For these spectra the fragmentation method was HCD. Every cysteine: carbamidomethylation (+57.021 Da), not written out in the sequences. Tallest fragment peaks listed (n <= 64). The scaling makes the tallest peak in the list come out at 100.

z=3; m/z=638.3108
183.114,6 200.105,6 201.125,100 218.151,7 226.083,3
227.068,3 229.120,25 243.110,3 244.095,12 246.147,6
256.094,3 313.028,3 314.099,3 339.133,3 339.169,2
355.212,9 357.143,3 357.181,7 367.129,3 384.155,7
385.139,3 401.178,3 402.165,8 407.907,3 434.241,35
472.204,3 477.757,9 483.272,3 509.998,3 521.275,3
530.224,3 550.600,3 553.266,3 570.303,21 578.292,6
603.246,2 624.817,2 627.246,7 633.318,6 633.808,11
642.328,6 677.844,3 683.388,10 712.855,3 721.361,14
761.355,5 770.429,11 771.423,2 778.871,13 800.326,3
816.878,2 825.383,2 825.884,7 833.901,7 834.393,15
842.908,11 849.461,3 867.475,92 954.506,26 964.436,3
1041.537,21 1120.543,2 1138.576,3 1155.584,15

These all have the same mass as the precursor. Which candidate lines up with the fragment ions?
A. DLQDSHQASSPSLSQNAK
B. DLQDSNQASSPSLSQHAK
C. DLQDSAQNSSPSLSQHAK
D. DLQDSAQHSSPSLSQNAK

Answer: C (DLQDSAQNSSPSLSQHAK). Matching the b and y ions to the spectrum gives 8 for A, 19 for B, 22 for C and 11 for D.

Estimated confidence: 99%
Identified fragments:
201.125,a2
867.475,y8
434.241,y8²⁺
954.506,y9
229.120,b2
570.303,y5
1041.537,y10
834.393,y16-NH3²⁺
1155.584,y11
721.361,y14²⁺
778.871,y15²⁺
244.095,int. QD
842.908,y16²⁺
633.808,y12-NH3²⁺
770.429,y7
683.388,y6
355.212,y3
477.757,y9²⁺
402.165,int. QDSA
357.181,b3
218.151,y2
833.901,y16-H2O²⁺
200.105,int. AQ
578.292,y11²⁺
633.318,y12-H2O²⁺
642.328,y12²⁺
849.461,y8-H2O
483.272,y4
472.204,b4
712.855,y14-NH3²⁺
677.844,y13²⁺
401.178,int. SAQN
521.275,y10²⁺
243.110,int. QN
339.169,b3-H2O